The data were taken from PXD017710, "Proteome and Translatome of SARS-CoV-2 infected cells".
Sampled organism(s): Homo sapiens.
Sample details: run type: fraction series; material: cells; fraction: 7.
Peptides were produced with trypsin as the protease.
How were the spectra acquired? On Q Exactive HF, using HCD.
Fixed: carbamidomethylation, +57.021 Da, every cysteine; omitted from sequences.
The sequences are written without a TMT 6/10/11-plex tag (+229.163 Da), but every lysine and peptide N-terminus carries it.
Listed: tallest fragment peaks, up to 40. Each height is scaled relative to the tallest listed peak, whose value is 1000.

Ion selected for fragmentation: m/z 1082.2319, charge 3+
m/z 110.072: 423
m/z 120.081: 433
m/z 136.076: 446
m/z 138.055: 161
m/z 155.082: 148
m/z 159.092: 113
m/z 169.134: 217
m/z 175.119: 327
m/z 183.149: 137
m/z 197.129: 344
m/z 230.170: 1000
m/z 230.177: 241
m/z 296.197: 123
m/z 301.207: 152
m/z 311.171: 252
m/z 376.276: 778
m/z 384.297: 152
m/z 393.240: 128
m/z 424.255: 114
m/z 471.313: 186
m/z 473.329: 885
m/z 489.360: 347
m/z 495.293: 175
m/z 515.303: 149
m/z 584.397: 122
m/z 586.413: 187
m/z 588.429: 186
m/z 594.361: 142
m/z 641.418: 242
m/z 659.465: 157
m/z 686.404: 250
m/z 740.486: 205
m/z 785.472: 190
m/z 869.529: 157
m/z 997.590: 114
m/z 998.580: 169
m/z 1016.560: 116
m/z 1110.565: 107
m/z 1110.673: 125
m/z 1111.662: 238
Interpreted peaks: 136.076 = imm(Y) | 175.119 = y1 | 230.170 = cleaved tag | 686.404 = b5 | 785.472 = b6 | 1016.560 = b9
Rank 1: GQSALVGSSYMSALEVGGLVGSIAAGYLSDR
Estimated confidence: 60%
Likely co-fragmented peptide: ALGLGVEQLPVVFEDVVLHQATILPK [z=3] - 376.276 = y1 | 471.313 = b3 | 473.329 = y2 | 584.397 = b4 | 586.413 = y3 | 641.418 = b5 | 740.486 = b6 | 869.529 = b7 | 997.590 = b8 | 1110.673 = b9